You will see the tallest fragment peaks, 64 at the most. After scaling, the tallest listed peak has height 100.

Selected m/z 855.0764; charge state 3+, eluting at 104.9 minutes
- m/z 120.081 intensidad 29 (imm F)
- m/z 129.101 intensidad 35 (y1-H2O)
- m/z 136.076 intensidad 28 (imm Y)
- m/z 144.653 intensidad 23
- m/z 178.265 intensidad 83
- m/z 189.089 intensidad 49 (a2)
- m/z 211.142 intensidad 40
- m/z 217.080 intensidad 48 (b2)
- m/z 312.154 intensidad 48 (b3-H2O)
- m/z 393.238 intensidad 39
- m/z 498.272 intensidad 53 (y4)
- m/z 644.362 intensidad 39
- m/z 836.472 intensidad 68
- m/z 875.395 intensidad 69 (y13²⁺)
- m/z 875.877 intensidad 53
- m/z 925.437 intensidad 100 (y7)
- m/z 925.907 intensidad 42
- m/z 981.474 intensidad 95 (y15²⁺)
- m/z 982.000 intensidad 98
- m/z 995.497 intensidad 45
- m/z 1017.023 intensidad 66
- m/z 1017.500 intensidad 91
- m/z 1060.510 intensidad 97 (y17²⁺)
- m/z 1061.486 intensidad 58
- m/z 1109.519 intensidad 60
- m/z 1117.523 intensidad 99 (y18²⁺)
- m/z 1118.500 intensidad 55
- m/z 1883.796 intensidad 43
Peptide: DTLNSAIVYDRDFQYTYFGFK [very likely]
Explained intensity: 45%
Bonds covered: 7 of 20
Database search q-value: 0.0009

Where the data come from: Conditions of this sample: organism: Saccharomyces cerevisiae. Digestion: trypsin. Precursor fragmentation: HCD.